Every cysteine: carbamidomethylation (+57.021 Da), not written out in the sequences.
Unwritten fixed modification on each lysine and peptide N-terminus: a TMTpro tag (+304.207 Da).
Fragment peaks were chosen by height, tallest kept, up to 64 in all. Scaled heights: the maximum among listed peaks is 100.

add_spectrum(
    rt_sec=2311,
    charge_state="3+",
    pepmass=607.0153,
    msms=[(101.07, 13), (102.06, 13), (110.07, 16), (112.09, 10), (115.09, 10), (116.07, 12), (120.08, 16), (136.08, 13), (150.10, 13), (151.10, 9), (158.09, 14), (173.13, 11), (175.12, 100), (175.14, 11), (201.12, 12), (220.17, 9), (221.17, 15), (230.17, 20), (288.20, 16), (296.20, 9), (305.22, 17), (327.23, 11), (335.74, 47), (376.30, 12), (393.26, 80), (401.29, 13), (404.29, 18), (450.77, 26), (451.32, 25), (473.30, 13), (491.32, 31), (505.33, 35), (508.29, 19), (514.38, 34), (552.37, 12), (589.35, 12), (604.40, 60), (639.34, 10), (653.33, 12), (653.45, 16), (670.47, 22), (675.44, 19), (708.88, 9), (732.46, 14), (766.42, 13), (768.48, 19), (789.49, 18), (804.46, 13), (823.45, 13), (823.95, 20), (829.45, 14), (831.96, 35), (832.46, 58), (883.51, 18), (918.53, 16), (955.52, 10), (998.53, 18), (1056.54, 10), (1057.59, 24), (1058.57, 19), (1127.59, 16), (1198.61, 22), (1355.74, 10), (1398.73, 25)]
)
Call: VSLAEDDDRLIIR
Chance of being right: 99%
Share of listed intensity explained: 57%; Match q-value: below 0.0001; Protein's organism: Mus musculus
Marked peaks: 175.12 y1; 288.20 y2; 401.29 y3; 514.38 y4; 670.47 y5; 335.74 y5^2; 393.26 y6^2; 450.77 y7^2; 508.29 y8^2; 404.29 b1; 491.32 b2; 604.40 b3; 675.44 b4; 653.33 b9^2; 766.42 b11^2; 158.09 y1-NH3; 653.45 y5-NH3; 327.23 y5-NH3^2; 768.48 y6-NH3; 883.51 y7-NH3; 998.53 y8-NH3; 1127.59 y9-NH3; 1198.61 y10-NH3; 1398.73 y12-NH3; 473.30 b2-H2O; 173.13 SL-CO internal; 201.12 SL internal; 102.06 Imm-E; 112.09 Imm-R-NH3; 305.22 whole tag

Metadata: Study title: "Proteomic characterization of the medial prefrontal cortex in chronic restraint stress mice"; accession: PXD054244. organism=Mus musculus. Sample details: material: medial prefrontal cortex. The digest was prepared with trypsin. The mass spectrometer was Orbitrap Fusion Lumos.